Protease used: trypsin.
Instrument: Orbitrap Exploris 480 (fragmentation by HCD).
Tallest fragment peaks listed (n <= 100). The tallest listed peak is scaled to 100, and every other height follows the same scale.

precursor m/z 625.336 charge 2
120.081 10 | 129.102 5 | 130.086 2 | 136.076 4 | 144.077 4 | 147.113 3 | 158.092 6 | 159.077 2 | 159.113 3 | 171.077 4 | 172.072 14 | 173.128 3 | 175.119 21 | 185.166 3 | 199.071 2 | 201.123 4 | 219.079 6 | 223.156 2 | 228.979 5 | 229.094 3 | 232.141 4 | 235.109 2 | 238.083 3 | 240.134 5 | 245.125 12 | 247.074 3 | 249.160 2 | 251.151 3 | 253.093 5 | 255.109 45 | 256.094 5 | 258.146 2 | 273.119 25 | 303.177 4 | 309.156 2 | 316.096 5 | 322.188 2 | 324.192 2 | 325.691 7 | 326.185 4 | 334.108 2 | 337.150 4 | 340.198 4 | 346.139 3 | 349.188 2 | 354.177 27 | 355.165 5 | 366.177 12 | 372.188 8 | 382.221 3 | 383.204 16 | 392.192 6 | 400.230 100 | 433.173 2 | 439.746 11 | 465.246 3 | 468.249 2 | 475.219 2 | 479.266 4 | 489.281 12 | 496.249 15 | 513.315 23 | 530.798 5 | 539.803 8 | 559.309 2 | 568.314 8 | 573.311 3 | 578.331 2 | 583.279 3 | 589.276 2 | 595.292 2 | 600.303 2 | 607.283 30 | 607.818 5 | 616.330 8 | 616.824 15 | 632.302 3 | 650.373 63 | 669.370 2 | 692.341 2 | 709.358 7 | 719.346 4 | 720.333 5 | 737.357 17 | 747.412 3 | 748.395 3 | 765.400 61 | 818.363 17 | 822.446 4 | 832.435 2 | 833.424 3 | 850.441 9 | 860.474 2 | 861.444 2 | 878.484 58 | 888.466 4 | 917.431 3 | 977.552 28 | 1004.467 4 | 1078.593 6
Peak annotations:
175.12,y1 +R
232.14,y2 +G
303.18,y3 +A
400.23,y4 +P
513.32,y5 +I
650.37,y6 +H
325.69,y6^2
765.40,y7 +D
383.20,y7^2
878.48,y8 +I
439.75,y8^2
977.55,y9 +V
489.28,y9^2
1078.59,y10 +T
539.80,y10^2
568.31,y11^2 +G
172.07,b2 +NG
273.12,b3 +T
372.19,b4 +V
600.30,b6 +ID
737.36,b7 +H
850.44,b8 +I
158.09,y1-NH3
382.22,y4-H2O
860.47,y8-H2O
530.80,y10-H2O^2
559.31,y11-H2O^2
255.11,b3-H2O
256.09,b3-NH3
354.18,b4-H2O
355.17,b4-NH3
468.25,b5-NH3
719.35,b7-H2O
720.33,b7-NH3
832.44,b8-H2O
465.25,b9-H2O^2
144.08,a2
245.13,a3
709.36,a7
822.45,a8
616.33,parent-H2O^2
616.82,parent-NH3^2
159.08,int GT
173.13,int TV-CO
201.12,int TV
223.16,int HI-CO
240.13,int GTV-H2O
251.15,int HI
253.09,int DH
258.15,int GTV
366.18,int IDH
Proposed peptide: NGTVIDHIPAGR [secure, 99%]
Modified residues: none; Matched intensity: 77%; Cleavages seen: 11 of 11; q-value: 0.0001